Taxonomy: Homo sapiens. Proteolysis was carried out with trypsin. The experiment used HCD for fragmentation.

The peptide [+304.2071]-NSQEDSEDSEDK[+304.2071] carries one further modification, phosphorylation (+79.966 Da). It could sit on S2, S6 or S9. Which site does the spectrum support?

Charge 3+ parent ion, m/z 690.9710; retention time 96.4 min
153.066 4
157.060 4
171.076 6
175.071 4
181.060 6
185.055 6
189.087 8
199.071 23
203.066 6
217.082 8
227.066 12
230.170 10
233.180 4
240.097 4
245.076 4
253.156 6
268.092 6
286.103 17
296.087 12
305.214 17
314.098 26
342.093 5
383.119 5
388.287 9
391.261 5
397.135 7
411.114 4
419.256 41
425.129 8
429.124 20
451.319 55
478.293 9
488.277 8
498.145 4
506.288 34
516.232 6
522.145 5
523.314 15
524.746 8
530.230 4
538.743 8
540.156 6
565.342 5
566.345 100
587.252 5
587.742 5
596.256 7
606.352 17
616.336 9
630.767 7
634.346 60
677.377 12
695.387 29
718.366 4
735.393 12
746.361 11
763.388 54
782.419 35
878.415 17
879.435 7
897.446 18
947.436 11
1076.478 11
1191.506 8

Answer: S6 ([+304.2071]-NSQEDS[+79.9663]EDSEDK[+304.2071]). The modification must be on S6, not on S9, to fit y4 at 782.419 and y5 at 897.446. b2 at 506.288, b3 at 634.346 and b4 at 763.388 can be matched with the modification on S6, but not with it on S2.

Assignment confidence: 99%
Fragment annotation:
  175.071 int DS-CO
  185.055 int DS-H2O
  189.087 int SE-CO
  199.071 int SE-H2O
  203.066 int DS
  217.082 int SE
  227.066 int ED-H2O
  245.076 int ED
  305.214 intact tag
  391.261 a1
  419.256 b1
  451.319 y1
  478.293 a2
  488.277 b2-H2O
  506.288 b2
  566.345 y2
  606.352 a3
  616.336 b3-H2O
  634.346 b3
  677.377 y3-H2O
  695.387 y3
  735.393 a4
  746.361 b4-NH3
  763.388 b4
  782.419 y4
  878.415 b5
  879.435 y5-H2O
  897.446 y5
  947.436 b6-H3PO4
  1076.478 b7-H3PO4
  1191.506 b8-H3PO4